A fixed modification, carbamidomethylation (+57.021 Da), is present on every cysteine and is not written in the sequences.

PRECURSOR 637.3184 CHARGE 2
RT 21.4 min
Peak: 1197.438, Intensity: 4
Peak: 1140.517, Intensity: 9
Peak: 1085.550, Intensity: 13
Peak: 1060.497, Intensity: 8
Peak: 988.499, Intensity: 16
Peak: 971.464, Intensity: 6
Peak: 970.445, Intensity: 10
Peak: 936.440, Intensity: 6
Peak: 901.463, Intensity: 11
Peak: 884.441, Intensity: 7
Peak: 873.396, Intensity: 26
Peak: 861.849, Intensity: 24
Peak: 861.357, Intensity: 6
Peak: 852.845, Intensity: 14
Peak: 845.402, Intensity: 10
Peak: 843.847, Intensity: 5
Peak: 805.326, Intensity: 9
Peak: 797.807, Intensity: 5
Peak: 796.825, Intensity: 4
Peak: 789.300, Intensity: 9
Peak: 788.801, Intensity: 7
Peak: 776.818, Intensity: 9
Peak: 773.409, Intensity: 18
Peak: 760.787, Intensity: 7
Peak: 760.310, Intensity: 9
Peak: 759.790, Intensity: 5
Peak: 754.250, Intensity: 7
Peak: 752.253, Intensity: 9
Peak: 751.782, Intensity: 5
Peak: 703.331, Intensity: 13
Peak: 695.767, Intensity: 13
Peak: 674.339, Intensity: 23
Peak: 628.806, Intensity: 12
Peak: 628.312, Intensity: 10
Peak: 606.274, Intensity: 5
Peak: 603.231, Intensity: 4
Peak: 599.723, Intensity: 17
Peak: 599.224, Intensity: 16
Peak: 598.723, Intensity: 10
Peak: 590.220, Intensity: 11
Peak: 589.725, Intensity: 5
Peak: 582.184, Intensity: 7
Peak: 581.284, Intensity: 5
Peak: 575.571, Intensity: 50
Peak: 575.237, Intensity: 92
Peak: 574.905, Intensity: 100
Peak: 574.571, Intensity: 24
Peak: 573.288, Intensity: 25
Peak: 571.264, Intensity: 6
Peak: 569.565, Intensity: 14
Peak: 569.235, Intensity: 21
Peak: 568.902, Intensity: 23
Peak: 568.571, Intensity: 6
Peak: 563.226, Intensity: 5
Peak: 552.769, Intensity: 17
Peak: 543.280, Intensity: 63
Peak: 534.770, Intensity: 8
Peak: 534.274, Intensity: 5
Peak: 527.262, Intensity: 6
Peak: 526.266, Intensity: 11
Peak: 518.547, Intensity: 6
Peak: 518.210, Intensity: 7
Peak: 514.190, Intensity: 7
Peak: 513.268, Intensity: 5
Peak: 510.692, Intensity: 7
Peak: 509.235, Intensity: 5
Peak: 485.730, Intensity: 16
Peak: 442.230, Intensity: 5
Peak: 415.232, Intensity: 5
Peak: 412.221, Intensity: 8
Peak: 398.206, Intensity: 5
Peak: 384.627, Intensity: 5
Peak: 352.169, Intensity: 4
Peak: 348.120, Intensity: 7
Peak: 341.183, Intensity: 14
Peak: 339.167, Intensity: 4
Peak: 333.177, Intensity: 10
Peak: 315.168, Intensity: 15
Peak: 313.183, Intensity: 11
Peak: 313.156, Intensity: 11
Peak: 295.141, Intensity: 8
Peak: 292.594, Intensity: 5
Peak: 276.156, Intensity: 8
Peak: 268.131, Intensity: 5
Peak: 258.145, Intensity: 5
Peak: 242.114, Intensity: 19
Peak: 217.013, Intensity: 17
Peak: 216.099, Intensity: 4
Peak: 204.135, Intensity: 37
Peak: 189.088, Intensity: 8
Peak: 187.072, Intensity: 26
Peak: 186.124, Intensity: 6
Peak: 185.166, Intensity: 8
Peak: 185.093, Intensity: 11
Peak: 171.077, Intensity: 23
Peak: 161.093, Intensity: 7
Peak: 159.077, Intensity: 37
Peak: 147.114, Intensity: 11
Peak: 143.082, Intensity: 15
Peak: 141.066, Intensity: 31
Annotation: 147.114 (y1), 161.093 (a2), 171.077 (b2-H2O), 189.088 (b2), 258.145 (a3), 268.131 (b3-H2O), 276.156 (y2), 315.168 (internal-SQV), 412.221 (internal-PSQV), 442.230 (y8-H2O 2+), 513.268 (internal-PSQVT), 534.274 (y10-H2O 2+), 534.770 (y10-NH3 2+), 543.280 (y10 2+), 573.288 (y5), 628.312 (p-H2O 2+), 628.806 (p-NH3 2+), 674.339 (y6), 773.409 (y7), 884.441 (y8-NH3), 901.463 (y8), 971.464 (y9-NH3), 988.499 (y9), 1085.550 (y10)
Interpretation: STPSQVTPAEEK (very high)
PTMs: none
Chemical formula: C53H88N14O22
Mass error: +2.0 ppm
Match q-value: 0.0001
Protein match: Microtubule associated protein 1A (MAP1A, A0A3Q1M9Z4)
Position in protein: 2968-2979
Taxon: Bos taurus
Neutral mass: 1272.622 Da
Order taken from the database: S1-T2, P8-E10

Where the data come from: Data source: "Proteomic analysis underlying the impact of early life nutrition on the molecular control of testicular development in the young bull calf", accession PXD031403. Species of origin: Bos taurus. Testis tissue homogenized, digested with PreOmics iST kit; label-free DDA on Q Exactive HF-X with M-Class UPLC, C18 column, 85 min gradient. Experimental condition: material: testes parenchyma. enzyme=trypsin. Fragment ions were generated by HCD.